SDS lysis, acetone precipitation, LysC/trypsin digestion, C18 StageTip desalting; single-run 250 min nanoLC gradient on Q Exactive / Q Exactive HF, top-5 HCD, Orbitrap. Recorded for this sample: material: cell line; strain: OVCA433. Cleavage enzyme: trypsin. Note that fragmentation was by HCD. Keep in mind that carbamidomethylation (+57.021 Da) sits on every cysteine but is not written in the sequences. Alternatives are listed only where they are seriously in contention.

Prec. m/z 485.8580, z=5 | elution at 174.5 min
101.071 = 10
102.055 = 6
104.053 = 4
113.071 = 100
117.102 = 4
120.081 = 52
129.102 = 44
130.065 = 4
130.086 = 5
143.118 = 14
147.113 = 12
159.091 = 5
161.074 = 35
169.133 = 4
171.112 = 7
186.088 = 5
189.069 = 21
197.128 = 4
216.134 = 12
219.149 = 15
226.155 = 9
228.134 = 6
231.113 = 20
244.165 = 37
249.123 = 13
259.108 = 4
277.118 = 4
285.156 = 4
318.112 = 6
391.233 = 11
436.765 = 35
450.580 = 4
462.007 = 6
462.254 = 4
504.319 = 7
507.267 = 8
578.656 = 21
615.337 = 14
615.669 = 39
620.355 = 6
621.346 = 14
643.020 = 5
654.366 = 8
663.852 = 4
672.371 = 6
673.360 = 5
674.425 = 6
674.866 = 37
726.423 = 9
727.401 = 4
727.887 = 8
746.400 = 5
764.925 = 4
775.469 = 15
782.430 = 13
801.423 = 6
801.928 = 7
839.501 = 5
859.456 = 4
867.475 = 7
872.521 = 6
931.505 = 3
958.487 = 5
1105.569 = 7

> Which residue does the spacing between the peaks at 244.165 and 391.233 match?
The match is phenylalanine (F): gap 147.068, residue mass 147.068.

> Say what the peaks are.
147.113	y1
244.165	y2
391.233	y3
674.866	y11++
782.430	y13++
867.475	y15++
578.656	y15+++
931.505	y16++
621.346	y16+++
654.366	y17+++
746.400	y19+++
189.069	b2
318.112	b3
129.102	y1-H2O
130.086	y1-NH3
226.155	y2-H2O
161.074	a2
285.156	internal VQG
101.071	immonium Q
102.055	immonium E
104.053	immonium M
120.081	immonium F
159.091	immonium W

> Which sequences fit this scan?
GMEFVQGLSKPGRPHQWVFPK
Certainty: 99%
Other possibilities: none

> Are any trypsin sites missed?
None were missed.

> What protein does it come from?
E3 ubiquitin-protein ligase RNF213 (RNF213, Q63HN8), residues 4288 to 4308.